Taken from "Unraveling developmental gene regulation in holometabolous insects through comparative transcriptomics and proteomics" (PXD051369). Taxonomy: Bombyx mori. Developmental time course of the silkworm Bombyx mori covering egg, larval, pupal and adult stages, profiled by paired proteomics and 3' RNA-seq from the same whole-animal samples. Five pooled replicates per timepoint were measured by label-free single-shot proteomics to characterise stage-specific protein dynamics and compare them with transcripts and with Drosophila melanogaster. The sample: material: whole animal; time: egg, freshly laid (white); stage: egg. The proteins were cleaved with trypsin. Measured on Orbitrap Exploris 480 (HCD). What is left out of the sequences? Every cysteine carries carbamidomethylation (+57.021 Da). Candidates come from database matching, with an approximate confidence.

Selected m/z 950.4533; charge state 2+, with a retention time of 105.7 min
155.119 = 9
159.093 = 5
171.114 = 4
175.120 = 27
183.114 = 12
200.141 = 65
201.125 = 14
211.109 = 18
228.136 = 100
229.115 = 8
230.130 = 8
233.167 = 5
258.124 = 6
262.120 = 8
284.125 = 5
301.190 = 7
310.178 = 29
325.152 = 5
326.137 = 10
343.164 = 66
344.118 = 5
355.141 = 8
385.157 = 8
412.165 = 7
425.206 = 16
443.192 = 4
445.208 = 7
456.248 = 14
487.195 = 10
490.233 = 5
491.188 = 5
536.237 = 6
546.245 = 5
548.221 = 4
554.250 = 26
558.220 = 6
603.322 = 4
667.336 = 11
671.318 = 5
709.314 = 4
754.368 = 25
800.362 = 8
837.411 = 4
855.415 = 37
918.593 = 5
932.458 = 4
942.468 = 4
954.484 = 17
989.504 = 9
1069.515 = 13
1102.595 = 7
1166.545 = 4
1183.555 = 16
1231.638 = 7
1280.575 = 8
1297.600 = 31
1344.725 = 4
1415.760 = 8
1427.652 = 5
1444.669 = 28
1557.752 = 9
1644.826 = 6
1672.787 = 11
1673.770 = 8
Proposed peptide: NLDLFNNDVTSIEDYK
Est. probability: 99%
Calculated monoisotopic mass: 1898.8898 Da
Precursor mass error: +1.2 ppm
Intensity explained: 73%
Cleavages seen: 13 of 15
Identified fragments:
* 228.136 = b2
* 343.164 = b3
* 200.141 = a2
* 855.415 = y7
* 1297.600 = y11
* 310.178 = y2
* 1444.669 = y12
* 554.250 = y4
* 754.368 = y6
* 211.109 = b2-17
* 954.484 = y8
* 1183.555 = y10
* 425.206 = y3
* 201.125 = internal VT
* 456.248 = b4
* 1069.515 = y9
* 183.114 = internal VT-18
* 667.336 = y5
* 1672.787 = y14
* 326.137 = b3-17
* 1557.752 = y13
* 1280.575 = y11-17
* 262.120 = internal FN
* 536.237 = y4-18
* 1427.652 = y12-17
* 491.188 = internal FNND
* 490.233 = internal DLFN
* 325.152 = b3-18
* 443.192 = internal NNDV
* 603.322 = b5
* 837.411 = y7-18